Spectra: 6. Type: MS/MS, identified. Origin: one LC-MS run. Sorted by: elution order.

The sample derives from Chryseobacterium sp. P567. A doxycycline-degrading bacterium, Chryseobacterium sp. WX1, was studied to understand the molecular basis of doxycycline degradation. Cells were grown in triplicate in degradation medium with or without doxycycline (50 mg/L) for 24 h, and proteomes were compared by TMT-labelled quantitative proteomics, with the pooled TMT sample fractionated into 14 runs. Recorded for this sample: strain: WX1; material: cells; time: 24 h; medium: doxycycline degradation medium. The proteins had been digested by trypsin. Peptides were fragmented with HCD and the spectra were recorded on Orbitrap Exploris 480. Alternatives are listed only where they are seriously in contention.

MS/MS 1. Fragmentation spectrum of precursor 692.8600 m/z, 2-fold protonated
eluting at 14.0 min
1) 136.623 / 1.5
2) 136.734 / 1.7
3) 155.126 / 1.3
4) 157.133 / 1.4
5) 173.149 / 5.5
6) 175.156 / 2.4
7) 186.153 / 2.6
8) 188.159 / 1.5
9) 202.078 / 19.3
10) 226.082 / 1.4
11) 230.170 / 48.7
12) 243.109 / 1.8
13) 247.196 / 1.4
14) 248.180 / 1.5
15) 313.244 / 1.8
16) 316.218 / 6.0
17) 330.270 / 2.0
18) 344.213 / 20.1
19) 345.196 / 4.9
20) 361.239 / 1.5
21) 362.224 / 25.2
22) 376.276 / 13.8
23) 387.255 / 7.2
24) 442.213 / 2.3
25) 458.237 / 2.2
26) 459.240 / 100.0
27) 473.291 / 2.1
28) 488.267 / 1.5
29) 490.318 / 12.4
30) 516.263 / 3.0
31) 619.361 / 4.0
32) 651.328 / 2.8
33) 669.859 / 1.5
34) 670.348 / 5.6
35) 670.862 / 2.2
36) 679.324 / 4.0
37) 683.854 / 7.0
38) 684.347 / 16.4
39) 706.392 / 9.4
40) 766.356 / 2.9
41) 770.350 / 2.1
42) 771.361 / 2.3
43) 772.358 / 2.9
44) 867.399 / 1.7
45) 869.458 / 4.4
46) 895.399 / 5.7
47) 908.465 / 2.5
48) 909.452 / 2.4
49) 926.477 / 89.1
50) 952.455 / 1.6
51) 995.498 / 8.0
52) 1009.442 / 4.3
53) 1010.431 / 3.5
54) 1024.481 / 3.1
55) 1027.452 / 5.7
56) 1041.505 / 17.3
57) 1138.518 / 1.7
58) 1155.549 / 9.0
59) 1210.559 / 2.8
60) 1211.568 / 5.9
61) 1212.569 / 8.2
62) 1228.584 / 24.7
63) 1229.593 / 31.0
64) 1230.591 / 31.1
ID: [+229.1629]-NN[+0.9840]GYSENK[+229.1629] [very high]
Peak annotations: 230.170 (tag ion), 316.218 (a1), 344.213 (b1), 376.276 (y1), 442.213 (b2-NH3), 459.240 (b2), 473.291 (y2-NH3), 488.267 (a3), 490.318 (y2), 516.263 (b3), 619.361 (y3), 651.328 (a4), 679.324 (b4), 683.854 (precursor-H2O 2+), 684.347 (precursor-NH3 2+), 706.392 (y4), 766.356 (b5), 867.399 (a6), 869.458 (y5), 895.399 (b6), 908.465 (y6-H2O), 909.452 (y6-NH3), 926.477 (y6), 1009.442 (b7), 1024.481 (y7-NH3), 1041.505 (y7)

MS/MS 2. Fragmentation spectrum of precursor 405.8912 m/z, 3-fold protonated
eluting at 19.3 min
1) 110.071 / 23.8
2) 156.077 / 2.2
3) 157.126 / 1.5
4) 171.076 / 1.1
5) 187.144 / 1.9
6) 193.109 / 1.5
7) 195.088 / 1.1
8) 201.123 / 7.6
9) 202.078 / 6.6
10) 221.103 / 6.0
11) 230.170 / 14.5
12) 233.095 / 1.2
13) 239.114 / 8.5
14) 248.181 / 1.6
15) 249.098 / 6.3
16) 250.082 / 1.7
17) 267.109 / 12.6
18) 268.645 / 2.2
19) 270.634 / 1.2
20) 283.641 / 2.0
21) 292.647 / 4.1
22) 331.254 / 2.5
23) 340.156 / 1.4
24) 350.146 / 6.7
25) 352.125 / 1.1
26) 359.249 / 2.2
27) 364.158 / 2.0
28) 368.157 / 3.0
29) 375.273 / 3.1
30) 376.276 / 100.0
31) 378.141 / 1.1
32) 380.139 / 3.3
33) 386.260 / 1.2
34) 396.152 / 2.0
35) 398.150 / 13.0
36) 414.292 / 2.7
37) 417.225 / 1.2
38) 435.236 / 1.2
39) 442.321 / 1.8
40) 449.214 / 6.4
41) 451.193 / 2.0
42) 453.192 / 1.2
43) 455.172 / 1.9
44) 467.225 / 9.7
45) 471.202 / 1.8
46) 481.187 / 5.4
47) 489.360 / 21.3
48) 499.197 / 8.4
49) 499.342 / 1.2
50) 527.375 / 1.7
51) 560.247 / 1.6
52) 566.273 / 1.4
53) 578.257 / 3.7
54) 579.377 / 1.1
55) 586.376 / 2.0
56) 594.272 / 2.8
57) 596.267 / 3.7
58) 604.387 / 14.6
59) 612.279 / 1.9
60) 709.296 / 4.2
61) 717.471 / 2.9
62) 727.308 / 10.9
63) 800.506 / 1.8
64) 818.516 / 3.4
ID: MEHTLDIK[+229.1629] [very high]
Peak annotations: 110.071 (imm. H), 221.103 (internal HT-H2O), 230.170 (tag ion), 233.095 (a2), 239.114 (internal HT), 249.098 (internal EH-H2O), 267.109 (internal EH), 350.146 (internal EHT-H2O), 359.249 (y1-NH3), 364.158 (b6 2+), 368.157 (internal EHT), 376.276 (y1), 380.139 (b3-H2O), 398.150 (b3), 467.225 (internal HTLD), 471.202 (a4), 481.187 (b4-H2O), 489.360 (y2), 499.197 (b4), 586.376 (y3-H2O), 594.272 (b5-H2O), 604.387 (y3), 612.279 (b5), 709.296 (b6-H2O), 717.471 (y4), 727.308 (b6), 800.506 (y5-H2O), 818.516 (y5)

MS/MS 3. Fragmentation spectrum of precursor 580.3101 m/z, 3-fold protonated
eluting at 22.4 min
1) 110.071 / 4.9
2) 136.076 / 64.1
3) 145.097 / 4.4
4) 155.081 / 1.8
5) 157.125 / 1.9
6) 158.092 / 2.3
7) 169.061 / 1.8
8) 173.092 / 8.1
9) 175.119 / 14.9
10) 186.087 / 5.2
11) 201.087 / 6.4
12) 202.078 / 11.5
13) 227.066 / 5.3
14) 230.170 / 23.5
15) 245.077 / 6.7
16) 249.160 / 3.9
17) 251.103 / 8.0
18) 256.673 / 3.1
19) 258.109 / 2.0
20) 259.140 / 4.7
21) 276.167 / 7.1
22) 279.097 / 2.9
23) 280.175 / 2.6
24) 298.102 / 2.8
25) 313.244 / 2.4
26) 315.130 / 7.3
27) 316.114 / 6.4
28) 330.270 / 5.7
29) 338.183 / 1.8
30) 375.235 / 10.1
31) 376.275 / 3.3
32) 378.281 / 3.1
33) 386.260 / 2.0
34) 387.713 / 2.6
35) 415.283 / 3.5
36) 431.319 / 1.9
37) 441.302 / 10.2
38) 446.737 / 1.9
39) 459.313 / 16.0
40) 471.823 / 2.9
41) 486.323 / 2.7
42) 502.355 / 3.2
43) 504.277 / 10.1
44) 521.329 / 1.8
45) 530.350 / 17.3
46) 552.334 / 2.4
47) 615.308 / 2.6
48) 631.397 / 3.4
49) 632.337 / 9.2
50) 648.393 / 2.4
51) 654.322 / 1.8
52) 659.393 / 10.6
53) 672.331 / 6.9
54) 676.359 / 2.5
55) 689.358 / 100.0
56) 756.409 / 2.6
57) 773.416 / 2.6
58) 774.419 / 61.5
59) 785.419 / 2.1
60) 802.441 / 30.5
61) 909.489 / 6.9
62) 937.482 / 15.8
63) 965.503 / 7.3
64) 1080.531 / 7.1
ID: K[+229.1629]TAEDYLGQEVTR [high]
Peak annotations: 136.076 (imm. Y), 145.097 (internal TA-CO), 155.081 (internal TA-H2O), 158.092 (y1-NH3), 173.092 (internal TA), 175.119 (y1), 186.087 (internal GQ), 201.087 (internal AE), 227.066 (internal ED-H2O), 230.170 (tag ion), 245.077 (internal ED), 251.103 (internal DY-CO), 256.673 (b3-H2O 2+), 258.109 (internal QE), 259.140 (y2-NH3), 276.167 (y2), 279.097 (internal DY), 298.102 (internal AED-H2O), 315.130 (internal GQE), 316.114 (internal AED), 330.270 (a1), 375.235 (y3), 387.713 (b5 2+), 431.319 (a2), 441.302 (b2-H2O), 459.313 (b2), 502.355 (a3), 504.277 (y4), 530.350 (b3), 615.308 (y5-NH3), 631.397 (a4), 632.337 (y5), 659.393 (b4), 672.331 (y6-NH3), 689.358 (y6), 756.409 (b5-H2O), 774.419 (b5), 785.419 (y7-NH3), 802.441 (y7), 909.489 (a6), 937.482 (b6), 965.503 (y8), 1080.531 (y9)

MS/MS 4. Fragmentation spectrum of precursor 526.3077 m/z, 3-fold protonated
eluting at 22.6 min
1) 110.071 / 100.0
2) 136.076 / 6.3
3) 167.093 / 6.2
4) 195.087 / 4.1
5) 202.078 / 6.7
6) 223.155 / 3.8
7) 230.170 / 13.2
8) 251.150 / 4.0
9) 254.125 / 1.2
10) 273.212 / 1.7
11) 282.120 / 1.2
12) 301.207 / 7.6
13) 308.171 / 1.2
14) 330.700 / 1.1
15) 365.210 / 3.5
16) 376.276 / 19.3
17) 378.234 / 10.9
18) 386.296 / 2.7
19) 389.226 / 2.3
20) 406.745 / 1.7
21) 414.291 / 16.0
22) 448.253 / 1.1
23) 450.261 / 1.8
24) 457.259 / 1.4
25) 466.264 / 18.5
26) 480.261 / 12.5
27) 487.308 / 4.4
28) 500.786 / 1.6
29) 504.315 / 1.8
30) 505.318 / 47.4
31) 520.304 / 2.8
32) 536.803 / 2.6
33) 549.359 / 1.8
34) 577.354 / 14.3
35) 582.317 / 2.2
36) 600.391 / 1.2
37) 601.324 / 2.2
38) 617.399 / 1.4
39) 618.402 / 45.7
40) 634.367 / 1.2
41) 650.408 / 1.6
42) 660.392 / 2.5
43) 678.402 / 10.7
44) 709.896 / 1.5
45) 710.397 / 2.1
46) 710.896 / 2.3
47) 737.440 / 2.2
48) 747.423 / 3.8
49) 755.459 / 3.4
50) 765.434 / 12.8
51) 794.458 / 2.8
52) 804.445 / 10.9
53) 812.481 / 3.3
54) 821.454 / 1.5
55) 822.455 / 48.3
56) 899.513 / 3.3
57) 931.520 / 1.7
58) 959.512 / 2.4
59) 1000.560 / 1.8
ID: [+229.1629]-AIYTSGHLEK[+229.1629] [very high]
Peak annotations: 110.071 (imm. H), 136.076 (imm. Y), 167.093 (internal GH-CO), 195.087 (internal GH), 223.155 (internal HL-CO), 230.170 (tag ion), 251.150 (internal HL), 273.212 (a1), 282.120 (internal SGH), 301.207 (b1), 308.171 (internal GHL), 376.276 (y1), 378.234 (y4 2+), 386.296 (a2), 406.745 (y5 2+), 414.291 (b2), 450.261 (y6 2+), 480.261 (b7 2+), 487.308 (y2-H2O), 500.786 (y7 2+), 505.318 (y2), 520.304 (precursor-H2O 3+), 536.803 (b8 2+), 549.359 (a3), 577.354 (b3), 582.317 (y8 2+), 600.391 (y3-H2O), 601.324 (b9 2+), 618.402 (y3), 650.408 (a4), 660.392 (b4-H2O), 678.402 (b4), 737.440 (a5), 747.423 (b5-H2O), 755.459 (y4), 765.434 (b5), 794.458 (a6), 804.445 (b6-H2O), 812.481 (y5), 822.455 (b6), 899.513 (y6), 931.520 (a7), 959.512 (b7), 1000.560 (y7)

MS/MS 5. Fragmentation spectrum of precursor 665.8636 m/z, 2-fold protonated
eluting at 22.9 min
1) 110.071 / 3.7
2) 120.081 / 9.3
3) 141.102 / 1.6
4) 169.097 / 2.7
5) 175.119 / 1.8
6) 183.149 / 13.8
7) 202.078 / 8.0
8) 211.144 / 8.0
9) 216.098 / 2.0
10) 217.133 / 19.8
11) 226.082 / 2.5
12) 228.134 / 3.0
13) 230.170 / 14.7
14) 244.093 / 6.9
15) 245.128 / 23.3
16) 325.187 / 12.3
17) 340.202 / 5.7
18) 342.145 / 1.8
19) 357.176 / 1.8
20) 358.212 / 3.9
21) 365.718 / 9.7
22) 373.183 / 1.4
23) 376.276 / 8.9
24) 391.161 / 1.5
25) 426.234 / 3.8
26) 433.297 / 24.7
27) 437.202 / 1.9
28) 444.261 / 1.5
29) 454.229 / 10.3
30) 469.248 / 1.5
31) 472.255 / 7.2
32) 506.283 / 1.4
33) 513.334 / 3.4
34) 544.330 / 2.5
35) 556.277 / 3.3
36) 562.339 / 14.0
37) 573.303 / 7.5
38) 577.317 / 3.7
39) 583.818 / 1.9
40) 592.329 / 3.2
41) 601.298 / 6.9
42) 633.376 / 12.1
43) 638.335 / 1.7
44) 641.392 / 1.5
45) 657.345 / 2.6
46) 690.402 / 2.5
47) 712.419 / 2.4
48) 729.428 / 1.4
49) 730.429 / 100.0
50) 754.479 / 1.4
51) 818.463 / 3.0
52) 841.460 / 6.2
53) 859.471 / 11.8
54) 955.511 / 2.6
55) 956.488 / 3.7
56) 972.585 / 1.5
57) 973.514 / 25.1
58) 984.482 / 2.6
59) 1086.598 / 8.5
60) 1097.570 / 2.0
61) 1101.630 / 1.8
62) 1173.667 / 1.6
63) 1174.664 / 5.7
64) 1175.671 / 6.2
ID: FPINEPAEGK[+229.1629] [very high]
Peak annotations: 120.081 (imm. F), 141.102 (internal PA-CO), 169.097 (internal PA), 183.149 (internal PI-CO), 211.144 (internal PI), 216.098 (internal NE-CO), 217.133 (a2), 226.082 (internal NE-H2O), 228.134 (internal IN), 230.170 (tag ion), 244.093 (internal NE), 245.128 (b2), 325.187 (internal PIN), 340.202 (b3-H2O), 357.176 (internal INE), 358.212 (b3), 365.718 (y5 2+), 376.276 (y1), 433.297 (y2), 444.261 (a4), 454.229 (internal PINE), 472.255 (b4), 544.330 (y3-H2O), 562.339 (y3), 573.303 (a5), 583.818 (y9-NH3 2+), 592.329 (y9 2+), 601.298 (b5), 633.376 (y4), 657.345 (precursor-NH3 2+), 712.419 (y5-H2O), 730.429 (y5), 841.460 (y6-H2O), 859.471 (y6), 955.511 (y7-H2O), 956.488 (y7-NH3), 973.514 (y7), 1086.598 (y8)

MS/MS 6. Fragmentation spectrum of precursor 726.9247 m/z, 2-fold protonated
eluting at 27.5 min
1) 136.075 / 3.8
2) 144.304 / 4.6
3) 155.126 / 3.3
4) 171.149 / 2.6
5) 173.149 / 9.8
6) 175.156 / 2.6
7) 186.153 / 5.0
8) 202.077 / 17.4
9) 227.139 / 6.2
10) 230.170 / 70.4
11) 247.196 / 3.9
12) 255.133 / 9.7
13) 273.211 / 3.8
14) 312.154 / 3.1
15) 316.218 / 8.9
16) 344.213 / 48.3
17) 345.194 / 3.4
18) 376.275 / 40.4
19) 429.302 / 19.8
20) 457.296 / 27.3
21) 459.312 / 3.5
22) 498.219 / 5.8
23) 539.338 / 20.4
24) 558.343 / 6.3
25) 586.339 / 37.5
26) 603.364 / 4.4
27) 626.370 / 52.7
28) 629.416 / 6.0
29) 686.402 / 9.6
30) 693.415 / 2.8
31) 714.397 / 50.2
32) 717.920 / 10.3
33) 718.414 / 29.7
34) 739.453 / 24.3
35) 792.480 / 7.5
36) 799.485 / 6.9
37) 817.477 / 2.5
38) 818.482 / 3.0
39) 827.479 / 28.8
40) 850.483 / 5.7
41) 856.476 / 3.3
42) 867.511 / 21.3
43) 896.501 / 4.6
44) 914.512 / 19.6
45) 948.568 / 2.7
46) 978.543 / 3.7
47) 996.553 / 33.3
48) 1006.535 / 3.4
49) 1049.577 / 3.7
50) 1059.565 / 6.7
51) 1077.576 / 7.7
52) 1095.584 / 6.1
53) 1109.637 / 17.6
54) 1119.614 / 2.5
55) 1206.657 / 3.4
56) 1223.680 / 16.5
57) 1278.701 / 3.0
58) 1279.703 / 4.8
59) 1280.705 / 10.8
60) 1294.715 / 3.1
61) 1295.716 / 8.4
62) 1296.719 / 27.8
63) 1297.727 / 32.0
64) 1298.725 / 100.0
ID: [+229.1629]-NIEQISYK[+229.1629] [very high]
Peak annotations: 136.075 (imm. Y), 230.170 (tag ion), 316.218 (a1), 344.213 (b1), 376.275 (y1), 429.302 (a2), 457.296 (b2), 539.338 (y2), 558.343 (a3), 586.339 (b3), 626.370 (y3), 686.402 (a4), 714.397 (b4), 717.920 (precursor-H2O 2+), 718.414 (precursor-NH3 2+), 739.453 (y4), 799.485 (a5), 827.479 (b5), 850.483 (y5-NH3), 867.511 (y5), 896.501 (b6-H2O), 914.512 (b6), 978.543 (y6-H2O), 996.553 (y6), 1049.577 (a7), 1059.565 (b7-H2O), 1077.576 (b7), 1109.637 (y7)